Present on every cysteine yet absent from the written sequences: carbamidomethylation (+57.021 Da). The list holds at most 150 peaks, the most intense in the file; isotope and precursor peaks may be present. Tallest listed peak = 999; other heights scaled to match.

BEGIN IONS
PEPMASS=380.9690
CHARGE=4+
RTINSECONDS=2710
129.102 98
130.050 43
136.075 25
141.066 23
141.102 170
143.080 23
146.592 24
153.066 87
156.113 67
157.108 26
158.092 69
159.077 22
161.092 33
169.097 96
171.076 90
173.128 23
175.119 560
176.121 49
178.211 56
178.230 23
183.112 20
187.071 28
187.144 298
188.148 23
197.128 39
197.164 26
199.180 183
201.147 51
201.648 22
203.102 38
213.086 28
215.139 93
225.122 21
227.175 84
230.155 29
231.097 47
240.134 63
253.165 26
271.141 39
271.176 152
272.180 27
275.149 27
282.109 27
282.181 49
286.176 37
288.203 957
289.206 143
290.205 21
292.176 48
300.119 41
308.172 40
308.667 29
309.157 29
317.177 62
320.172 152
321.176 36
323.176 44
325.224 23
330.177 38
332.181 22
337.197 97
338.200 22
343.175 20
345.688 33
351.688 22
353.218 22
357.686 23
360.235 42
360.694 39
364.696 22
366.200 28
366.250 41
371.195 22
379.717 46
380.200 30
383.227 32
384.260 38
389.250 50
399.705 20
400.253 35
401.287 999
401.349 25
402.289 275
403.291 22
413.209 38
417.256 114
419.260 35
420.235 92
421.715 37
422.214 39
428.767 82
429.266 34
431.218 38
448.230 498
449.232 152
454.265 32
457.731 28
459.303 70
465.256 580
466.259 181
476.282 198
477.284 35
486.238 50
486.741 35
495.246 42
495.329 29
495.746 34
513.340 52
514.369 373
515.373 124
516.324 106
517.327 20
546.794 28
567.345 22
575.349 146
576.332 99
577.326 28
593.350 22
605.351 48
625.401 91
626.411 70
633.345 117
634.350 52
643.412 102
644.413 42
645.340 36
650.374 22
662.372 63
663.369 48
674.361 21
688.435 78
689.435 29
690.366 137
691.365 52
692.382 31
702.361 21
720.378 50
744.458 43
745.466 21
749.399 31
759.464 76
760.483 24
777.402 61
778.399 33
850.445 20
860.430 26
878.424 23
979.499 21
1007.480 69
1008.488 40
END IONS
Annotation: 175.119 = y1 +R; 288.203 = y2 +I; 401.287 = y3 +L; 201.147 = y3^2+; 514.369 = y4 +L; 643.412 = y5 +E; 744.458 = y6 +T; 320.172 = b2 +RY; 448.230 = b3 +Q; 690.366 = b4 +K(+114.04); 345.688 = b4^2+; 777.402 = b5 +S; 1007.480 = b7 +TE; 157.108 = y1-H2O; 158.092 = y1-NH3; 271.176 = y2-NH3; 384.260 = y3-NH3; 625.401 = y5-H2O; 674.361 = y10-NH3^2+; 860.430 = b6-H2O; 431.218 = b6-NH3^2+; 495.246 = b7-H2O^2+; 292.176 = a2; 420.235 = a3; 662.372 = a4; 749.399 = a5; 979.499 = a7; 199.180 = int. LL-CO; 203.102 = int. TE-CO; 213.086 = int. TE-H2O; 227.175 = int. LL; 231.097 = int. TE; 330.177 = int. K(+114.04)S; 136.075 = immonium Y; 176.121 = y1 iso1; 201.648 = y3^2+ iso1; 272.180 = y2-NH3 iso1; 289.206 = y2 iso1; 321.176 = b2 iso1; 402.289 = y3 iso1; 403.291 = y3 iso2; 449.232 = b3 iso1; 495.746 = b7-H2O^2+ iso1; 515.373 = y4 iso1; 626.411 = y5-H2O iso1; 644.413 = y5 iso1; 691.365 = b4 iso1; 745.466 = y6 iso1; 778.399 = b5 iso1; 1008.488 = b7 iso1
Likeliest peptide: RYQK(+114.04)STELLIR (confidence 99%)
Chemical formula: C66H113N21O20 | Theoretical neutral mass: 1519.8471 Da | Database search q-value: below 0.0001 | Neutral mass: 1519.847 Da | Residues whose order the peaks leave open: R1-Y2

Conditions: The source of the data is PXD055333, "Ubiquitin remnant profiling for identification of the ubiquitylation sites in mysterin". The sample was taken from Homo sapiens. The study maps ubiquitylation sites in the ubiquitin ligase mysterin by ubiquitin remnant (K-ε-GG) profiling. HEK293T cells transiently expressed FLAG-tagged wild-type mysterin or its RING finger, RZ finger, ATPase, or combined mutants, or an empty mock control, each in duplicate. Sample details: strain: HEK293T; material: cells; extract: K-ε-GG ubiquitin remnant peptide enrichment. Digestion enzyme: trypsin. The peptide ions were fragmented by HCD; the mass spectrometer was Orbitrap Fusion Lumos.